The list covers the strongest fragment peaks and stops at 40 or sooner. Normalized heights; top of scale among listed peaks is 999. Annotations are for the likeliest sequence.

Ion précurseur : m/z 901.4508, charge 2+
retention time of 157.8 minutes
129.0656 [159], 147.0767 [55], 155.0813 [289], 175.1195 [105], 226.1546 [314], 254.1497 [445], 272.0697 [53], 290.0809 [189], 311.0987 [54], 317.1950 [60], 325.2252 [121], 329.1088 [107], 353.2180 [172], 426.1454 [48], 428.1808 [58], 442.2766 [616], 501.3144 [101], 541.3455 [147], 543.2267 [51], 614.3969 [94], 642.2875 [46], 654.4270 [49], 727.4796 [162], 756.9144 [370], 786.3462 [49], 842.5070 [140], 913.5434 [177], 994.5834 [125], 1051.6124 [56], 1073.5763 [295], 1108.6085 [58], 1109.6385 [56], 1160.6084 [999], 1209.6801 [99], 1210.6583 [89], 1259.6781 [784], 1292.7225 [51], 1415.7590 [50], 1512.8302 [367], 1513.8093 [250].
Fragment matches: {"y1": 175.1195, "y3": 317.1950, "y5": 501.3144, "y6": 614.3969, "y7": 727.4796, "y8": 842.5070, "y9": 913.5434, "y10": 1073.5763, "y11": 1160.6084, "y12": 1259.6781, "y14": 1415.7590, "y15": 1512.8302, "y15 2+": 756.9144, "b2": 290.0809, "b5": 543.2267, "b6": 642.2875, "b2-H2O": 272.0697, "b4-H2O": 426.1454, "int(PG)": 155.0813, "int(PGV)": 254.1497, "int(PGVV)": 353.2180}
Sequence: EC[+57.0215]PGVVSC[+57.0215]ADILALAAR
Match confidence: 0.99
PTMs: carbamidomethylation on C2 and carbamidomethylation on C8 | Precursor error: +0.4 ppm | Explained intensity: 67% | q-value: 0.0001 | Precursor neutral mass: 1800.887 Da | Order taken from the database: E1-C2, G4-V5, A13-L14

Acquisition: The protease used was trypsin. Acquisition was done on Q Exactive.